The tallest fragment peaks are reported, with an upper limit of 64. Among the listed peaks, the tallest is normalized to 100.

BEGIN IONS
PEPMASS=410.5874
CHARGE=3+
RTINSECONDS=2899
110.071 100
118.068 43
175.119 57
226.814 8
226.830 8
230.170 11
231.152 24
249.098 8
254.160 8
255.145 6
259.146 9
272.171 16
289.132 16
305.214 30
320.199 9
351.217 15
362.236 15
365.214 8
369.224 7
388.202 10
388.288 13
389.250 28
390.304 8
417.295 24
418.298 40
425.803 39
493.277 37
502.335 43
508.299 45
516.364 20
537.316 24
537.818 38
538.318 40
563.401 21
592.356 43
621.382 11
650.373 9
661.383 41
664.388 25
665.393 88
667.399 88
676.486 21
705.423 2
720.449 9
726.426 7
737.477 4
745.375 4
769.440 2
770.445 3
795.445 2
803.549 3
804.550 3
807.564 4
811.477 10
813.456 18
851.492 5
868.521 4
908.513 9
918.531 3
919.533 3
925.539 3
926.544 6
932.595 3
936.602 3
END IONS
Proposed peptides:
  (tmtpro)-GMVLPRPR, probability 99%
Explained intensity: 21%
Bond coverage: 5 of 7
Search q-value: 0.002
Order not fixed by the main ion series: V3-L4, P5-R6
Peak annotations: 175.119 [y(1)] | 254.160 [y(2)-H2O] | 255.145 [y(2)-NH3] | 272.171 [y(2)] | 305.214 [cleaved tag] | 351.217 [int(PRP)] | 362.236 [b(1)] | 493.277 [b(2)] | 508.299 [y(4)-NH3] | 621.382 [y(5)-NH3] | 705.423 [b(4)] | 720.449 [y(6)-NH3] | 737.477 [y(6)] | 851.492 [y(7)-NH3] | 868.521 [y(7)]

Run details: The digesting enzyme was trypsin. Acquisition instrument: Orbitrap Fusion Lumos.